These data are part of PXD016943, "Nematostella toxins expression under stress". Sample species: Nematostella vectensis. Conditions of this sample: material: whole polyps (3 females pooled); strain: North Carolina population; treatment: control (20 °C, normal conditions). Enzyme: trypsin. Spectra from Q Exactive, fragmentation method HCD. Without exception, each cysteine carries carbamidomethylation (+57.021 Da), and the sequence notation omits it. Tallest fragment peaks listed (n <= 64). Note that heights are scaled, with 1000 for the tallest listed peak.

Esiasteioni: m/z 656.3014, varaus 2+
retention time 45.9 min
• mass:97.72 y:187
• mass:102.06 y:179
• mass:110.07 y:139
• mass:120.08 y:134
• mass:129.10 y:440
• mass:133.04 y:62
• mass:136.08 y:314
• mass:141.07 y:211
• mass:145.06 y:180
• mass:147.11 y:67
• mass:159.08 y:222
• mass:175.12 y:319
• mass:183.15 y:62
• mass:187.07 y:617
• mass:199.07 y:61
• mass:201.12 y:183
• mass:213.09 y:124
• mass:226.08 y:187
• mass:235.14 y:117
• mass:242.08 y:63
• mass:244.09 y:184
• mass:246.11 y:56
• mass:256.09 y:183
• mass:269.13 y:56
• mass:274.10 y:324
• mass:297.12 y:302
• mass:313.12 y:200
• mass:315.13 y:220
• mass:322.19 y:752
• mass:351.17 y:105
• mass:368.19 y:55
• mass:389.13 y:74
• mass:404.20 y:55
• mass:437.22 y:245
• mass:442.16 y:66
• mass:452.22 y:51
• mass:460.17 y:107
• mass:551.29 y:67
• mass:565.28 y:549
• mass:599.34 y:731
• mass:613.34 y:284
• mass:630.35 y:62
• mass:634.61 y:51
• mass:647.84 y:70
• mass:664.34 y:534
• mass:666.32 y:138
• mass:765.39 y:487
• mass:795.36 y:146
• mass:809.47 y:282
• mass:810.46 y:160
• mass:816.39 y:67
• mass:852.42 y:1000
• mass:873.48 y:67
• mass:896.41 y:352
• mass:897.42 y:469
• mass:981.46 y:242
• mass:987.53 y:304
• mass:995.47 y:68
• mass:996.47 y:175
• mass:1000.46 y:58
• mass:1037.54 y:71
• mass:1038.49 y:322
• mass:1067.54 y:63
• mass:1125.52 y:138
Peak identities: 175.12 is y1 +R; 322.19 is y2 +F; 437.22 is y3 +D; 565.28 is y4 +Q; 664.34 is y5 +V; 765.39 is y6 +T; 852.42 is y7 +S; 981.46 is y8 +E; 1038.49 is y9 +G; 1125.52 is y10 +S; 187.07 is b2 +AD; 274.10 is b3 +S; 460.17 is b5 +GE; 256.09 is b3-H2O; 313.12 is b4-H2O; 442.16 is b5-H2O; 159.08 is a2; 246.11 is a3; 145.06 is int(SG); 201.12 is int(TV); 244.09 is int(QD); 102.06 is imm E; 120.08 is imm F
Call: ADSGESTVQDFR
Estimated confidence: 0.99
Calculated mass: 1310.5739 Da
Intensity explained: 52%
Backbone bonds with an ion: 10 of 11
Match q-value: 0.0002
Source protein: Peptidase S1 domain-containing protein (NEMVEDRAFT_v1g218669, A7SWQ5)
Location: 68-79
Protein's organism: Nematostella vectensis
Observed mass: 1310.588 Da